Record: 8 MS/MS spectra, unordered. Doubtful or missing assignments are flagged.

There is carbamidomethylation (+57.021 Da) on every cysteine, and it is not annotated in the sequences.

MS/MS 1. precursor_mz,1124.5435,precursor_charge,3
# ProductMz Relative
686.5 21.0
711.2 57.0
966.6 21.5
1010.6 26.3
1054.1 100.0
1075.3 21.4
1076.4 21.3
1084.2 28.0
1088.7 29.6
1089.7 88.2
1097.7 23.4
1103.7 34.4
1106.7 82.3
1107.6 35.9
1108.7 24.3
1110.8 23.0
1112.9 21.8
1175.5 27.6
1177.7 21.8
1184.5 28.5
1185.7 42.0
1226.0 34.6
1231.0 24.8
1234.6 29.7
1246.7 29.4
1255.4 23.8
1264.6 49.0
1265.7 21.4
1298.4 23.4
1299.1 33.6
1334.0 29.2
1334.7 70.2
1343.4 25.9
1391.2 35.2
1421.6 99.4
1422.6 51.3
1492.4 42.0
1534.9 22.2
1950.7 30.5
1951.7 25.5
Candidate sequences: unknown
Neutral mass: 3370.609 Da

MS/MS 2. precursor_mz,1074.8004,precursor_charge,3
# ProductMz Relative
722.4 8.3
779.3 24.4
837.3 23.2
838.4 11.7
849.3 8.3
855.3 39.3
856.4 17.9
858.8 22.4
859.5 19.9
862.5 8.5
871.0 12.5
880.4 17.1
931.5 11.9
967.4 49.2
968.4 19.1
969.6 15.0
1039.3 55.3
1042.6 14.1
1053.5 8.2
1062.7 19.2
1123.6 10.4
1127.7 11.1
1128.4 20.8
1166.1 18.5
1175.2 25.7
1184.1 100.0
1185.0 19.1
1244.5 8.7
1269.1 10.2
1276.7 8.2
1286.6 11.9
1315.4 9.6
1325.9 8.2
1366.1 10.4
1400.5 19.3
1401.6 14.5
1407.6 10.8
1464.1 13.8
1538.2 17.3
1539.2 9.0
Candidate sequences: unidentified
Neutral mass: 3221.379 Da

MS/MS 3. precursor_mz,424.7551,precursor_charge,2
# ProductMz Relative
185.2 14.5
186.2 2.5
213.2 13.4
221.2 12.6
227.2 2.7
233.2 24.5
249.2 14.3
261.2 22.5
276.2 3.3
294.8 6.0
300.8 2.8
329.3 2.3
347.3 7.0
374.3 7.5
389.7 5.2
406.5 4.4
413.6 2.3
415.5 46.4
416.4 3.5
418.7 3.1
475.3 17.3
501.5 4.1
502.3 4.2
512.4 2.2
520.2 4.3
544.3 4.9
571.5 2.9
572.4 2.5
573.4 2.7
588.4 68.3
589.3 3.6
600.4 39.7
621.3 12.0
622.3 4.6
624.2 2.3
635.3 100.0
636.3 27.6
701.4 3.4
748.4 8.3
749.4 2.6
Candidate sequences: {"FLLQATR": "moderate"}
Neutral mass: 847.496 Da
Ions assigned:
233.2 a2
261.2 b2
276.2 y2
294.8 y5++
329.3 y3-H2O
347.3 y3
374.3 b3
415.5 parent-H2O++
475.3 y4
502.3 b4
573.4 b5
588.4 y5
589.3 y5 13C
701.4 y6

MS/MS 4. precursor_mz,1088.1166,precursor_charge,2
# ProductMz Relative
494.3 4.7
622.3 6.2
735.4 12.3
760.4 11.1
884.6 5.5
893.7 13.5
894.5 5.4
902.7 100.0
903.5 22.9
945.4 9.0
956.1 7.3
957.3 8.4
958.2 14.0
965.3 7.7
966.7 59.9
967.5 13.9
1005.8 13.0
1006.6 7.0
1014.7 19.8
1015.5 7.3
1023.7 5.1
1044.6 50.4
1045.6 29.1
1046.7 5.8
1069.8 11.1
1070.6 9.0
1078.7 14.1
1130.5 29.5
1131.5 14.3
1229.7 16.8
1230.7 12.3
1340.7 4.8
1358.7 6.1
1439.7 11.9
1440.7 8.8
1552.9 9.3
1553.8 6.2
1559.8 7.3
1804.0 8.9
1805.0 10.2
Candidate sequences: no confident match
Neutral mass: 2174.219 Da

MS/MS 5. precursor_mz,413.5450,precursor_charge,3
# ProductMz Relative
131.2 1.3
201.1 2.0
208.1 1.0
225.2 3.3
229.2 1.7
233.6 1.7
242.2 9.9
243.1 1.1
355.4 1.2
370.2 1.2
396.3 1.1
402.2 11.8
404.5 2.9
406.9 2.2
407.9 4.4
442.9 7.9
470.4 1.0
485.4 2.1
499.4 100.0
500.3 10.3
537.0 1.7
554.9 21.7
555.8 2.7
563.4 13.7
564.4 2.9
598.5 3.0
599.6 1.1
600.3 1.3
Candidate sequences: not identified
Neutral mass: 1237.613 Da

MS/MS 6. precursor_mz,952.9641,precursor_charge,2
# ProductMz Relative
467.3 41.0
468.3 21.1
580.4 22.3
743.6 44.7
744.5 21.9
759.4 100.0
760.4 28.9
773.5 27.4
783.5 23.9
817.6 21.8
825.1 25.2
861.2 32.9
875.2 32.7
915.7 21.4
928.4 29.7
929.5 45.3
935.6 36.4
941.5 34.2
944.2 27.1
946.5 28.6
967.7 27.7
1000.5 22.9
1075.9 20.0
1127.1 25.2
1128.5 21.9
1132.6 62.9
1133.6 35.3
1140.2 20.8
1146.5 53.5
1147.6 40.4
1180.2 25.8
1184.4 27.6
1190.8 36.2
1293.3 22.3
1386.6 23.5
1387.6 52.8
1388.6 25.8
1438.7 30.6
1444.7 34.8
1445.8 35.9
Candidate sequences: no confident match
Neutral mass: 1903.914 Da

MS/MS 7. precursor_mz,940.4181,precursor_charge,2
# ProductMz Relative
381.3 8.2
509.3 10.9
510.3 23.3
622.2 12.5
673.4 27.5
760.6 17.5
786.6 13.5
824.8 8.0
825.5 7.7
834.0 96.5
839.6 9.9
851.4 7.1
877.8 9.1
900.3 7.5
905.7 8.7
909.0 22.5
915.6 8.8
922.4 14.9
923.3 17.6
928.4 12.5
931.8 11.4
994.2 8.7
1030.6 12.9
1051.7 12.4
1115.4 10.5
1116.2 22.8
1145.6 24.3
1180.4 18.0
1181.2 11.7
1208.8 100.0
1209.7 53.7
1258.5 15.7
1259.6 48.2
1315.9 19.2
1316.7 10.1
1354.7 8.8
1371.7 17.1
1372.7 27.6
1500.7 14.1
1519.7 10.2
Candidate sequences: none found
Neutral mass: 1878.822 Da

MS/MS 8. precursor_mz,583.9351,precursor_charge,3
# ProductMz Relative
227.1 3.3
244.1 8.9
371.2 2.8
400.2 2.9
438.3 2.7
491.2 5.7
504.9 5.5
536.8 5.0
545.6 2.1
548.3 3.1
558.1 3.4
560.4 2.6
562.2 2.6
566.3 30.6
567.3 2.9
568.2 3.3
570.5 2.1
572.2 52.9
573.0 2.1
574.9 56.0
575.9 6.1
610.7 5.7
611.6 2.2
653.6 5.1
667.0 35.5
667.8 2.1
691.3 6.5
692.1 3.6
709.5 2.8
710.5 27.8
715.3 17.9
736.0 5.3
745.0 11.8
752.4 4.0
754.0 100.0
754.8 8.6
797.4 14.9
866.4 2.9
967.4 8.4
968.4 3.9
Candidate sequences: no reliable match
Neutral mass: 1748.783 Da

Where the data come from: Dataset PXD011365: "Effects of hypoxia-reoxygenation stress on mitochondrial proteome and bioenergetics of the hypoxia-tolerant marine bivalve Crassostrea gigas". Sample: Magallana gigas. The proteins underwent trypsin digestion. MS2 resolution: low (0.5 m/z tolerance).